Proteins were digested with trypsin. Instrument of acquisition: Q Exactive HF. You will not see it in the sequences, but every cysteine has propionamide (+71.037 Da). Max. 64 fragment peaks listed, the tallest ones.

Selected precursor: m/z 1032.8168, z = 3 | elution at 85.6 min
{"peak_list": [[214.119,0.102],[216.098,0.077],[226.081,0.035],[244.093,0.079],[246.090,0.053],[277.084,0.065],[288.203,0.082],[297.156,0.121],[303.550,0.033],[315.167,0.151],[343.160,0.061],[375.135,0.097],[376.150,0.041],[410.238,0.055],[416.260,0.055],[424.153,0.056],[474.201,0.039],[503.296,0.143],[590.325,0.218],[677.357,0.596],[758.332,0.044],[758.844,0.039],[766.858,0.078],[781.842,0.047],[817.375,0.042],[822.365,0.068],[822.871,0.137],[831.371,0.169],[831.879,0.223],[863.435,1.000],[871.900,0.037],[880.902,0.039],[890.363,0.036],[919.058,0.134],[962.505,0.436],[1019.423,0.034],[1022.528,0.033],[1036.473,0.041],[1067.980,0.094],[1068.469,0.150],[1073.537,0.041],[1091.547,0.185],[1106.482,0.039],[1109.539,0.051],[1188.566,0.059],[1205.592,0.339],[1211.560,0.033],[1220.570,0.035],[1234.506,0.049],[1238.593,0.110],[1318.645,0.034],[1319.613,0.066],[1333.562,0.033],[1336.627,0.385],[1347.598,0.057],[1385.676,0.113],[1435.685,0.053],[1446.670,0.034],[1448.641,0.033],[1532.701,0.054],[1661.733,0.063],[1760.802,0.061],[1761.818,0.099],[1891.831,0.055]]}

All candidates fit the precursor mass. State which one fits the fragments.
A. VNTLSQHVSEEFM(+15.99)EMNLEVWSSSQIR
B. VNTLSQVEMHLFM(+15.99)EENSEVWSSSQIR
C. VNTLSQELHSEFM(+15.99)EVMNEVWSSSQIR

Option C. Matched b and y ion counts: 11 for A, 11 for B and 26 for C.

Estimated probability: 0.99
Peak identities: 863.435 is y7; 677.357 is y6; 962.505 is y8; 1336.627 is y11; 1205.592 is y10; 831.879 is b14++ isotope; 590.325 is y5; 1091.547 is y9; 831.371 is b14++; 315.167 is b3; 503.296 is y4; 822.871 is b14-NH3++; 297.156 is b3-H2O; 1385.676 is b12; 1238.593 is b11; 214.119 is b2; 1761.818 is b15 isotope; 375.135 is int. MNE; 1067.980 is b18++; 288.203 is y2; 244.093 is int. NE; 766.858 is b13++; 216.098 is int. NT; 822.365 is b14-H2O++; 1319.613 is y11-NH3; 277.084 is int. M(+15.99)E; 1661.733 is b14; 1760.802 is b15; 343.160 is int. NEV; 1188.566 is y10-NH3; 424.153 is int. EFM(+15.99); 410.238 is b4-H2O; 416.260 is y3; 1891.831 is b16; 1532.701 is b13; 1435.685 is y12; 246.090 is int. MN; 1109.539 is b10; 758.332 is b13-NH3++; 1073.537 is y9-H2O; 376.150 is int. M(+15.99)EV; 474.201 is int. EVMN; 1106.482 is y18++; 880.902 is b15++; 871.900 is b15-H2O++; 1220.570 is b11-H2O; 226.081 is int. NE-H2O; 1318.645 is y11-H2O; 1022.528 is b9